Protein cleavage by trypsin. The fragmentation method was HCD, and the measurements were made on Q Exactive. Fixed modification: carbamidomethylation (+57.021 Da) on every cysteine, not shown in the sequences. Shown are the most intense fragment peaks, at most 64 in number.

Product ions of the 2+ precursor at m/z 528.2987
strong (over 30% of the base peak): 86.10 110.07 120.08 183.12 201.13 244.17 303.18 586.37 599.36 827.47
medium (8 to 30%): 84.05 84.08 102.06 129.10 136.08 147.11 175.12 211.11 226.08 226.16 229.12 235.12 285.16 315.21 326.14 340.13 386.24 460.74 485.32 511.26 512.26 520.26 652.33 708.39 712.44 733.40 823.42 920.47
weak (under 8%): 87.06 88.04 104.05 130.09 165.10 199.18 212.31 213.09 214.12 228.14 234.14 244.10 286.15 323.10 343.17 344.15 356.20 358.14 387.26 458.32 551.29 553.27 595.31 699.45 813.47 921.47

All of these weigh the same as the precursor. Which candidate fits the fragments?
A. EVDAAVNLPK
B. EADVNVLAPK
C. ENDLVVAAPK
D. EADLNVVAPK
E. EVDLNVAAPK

E: EVDLNVAAPK.

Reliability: almost certain
Labelled peaks:
m/z 147.11: y1
m/z 244.17: y2
m/z 315.21: y3
m/z 386.24: y4
m/z 485.32: y5
m/z 599.36: y6
m/z 712.44: y7
m/z 827.47: y8
m/z 229.12: b2
m/z 344.15: b3
m/z 129.10: y1-H2O
m/z 130.09: y1-NH3
m/z 226.16: y2-H2O
m/z 211.11: b2-H2O
m/z 326.14: b3-H2O
m/z 553.27: b5-H2O
m/z 652.33: b6-H2O
m/z 102.06: a1
m/z 201.13: a2
m/z 214.12: int(NV)
m/z 228.14: int(LN)
m/z 285.16: int(NVA)
m/z 343.17: int(DLN)
m/z 356.20: int(NVAA)
m/z 84.05: Imm-E-H2O
m/z 84.08: Imm-K-NH3
m/z 86.10: Imm-L/I
m/z 87.06: Imm-N
m/z 88.04: Imm-D